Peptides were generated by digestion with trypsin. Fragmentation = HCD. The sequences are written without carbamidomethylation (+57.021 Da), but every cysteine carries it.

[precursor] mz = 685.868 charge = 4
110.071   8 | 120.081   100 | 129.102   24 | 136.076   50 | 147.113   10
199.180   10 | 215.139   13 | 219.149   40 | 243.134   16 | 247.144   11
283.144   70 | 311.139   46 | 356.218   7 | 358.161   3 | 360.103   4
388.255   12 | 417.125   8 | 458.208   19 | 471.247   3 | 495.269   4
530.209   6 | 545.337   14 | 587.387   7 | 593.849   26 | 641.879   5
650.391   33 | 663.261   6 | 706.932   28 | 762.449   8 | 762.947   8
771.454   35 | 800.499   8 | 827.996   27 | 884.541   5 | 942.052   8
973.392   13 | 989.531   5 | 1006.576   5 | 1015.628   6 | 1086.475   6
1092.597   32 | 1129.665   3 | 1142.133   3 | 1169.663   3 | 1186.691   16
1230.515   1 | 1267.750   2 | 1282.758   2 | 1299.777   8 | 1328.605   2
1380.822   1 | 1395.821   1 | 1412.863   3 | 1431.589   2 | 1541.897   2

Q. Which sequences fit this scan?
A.
1. FYFVGDEDLLEIIGNSKNVAKLQK (99%)

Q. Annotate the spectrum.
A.
imm(F): 120.081
y1-H2O: 129.102
imm(Y): 136.076
y1: 147.113
int LE-CO: 215.139
int FV-CO: 219.149
int LE: 243.134
int FV: 247.144
a2: 283.144
b2: 311.139
int LLE: 356.218
int EDL: 358.161
int DED: 360.103
y3: 388.255
int GDED: 417.125
b3: 458.208
int EDLL: 471.247
y5: 587.387
y11^2: 593.849
y12-NH3^2: 641.879
y12^2: 650.391
y13^2: 706.932
y14-H2O^2: 762.449
y14-NH3^2: 762.947
y14^2: 771.454
y7: 800.499
y15^2: 827.996
y16^2: 884.541
y17^2: 942.052
b8: 973.392
y18^2: 1006.576
y9: 1015.628
b9: 1086.475
y20^2: 1092.597
y10: 1129.665
y21^2: 1142.133
y11-NH3: 1169.663
y11: 1186.691
y12-NH3: 1282.758
y12: 1299.777
b11: 1328.605
y13-NH3: 1395.821
y13: 1412.863
y14: 1541.897

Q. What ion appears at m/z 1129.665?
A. The identity of the m/z 1129.665 peak is y10: the last 10 residues (NSKNVAKLQK), charge 1+.

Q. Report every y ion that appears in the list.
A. y1, y3, y5, y7, y9, y10, y11, y12, y13, y14, y15, y16, y17, y18, y20 and y21.